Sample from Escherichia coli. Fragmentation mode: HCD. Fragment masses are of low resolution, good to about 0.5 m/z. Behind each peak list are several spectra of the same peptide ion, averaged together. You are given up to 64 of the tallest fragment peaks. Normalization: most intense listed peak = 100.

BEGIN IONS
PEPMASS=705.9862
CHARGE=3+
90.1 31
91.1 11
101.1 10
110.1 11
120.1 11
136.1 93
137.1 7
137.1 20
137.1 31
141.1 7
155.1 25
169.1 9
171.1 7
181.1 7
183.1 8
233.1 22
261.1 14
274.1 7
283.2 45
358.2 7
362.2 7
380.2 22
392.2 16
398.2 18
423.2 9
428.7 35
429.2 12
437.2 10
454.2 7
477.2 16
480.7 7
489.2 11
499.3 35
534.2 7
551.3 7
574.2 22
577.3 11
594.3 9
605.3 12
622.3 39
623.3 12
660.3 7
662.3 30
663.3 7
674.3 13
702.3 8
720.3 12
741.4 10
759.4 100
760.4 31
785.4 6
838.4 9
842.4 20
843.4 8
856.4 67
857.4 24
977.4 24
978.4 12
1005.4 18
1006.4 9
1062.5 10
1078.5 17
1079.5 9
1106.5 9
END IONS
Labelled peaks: 183.1: b2-NH3, 674.3: b12-H2O 2+, 136.1: Y immonium
Interpretation: AQGNM[+57.0215]PAYGYT[+57.0215]PPYTDGAK
ID confidence: 0.50
Next best: AQGNMPAYGYT[+57.0215]PPYTD[+57.0215]GAK (confidence 0.05)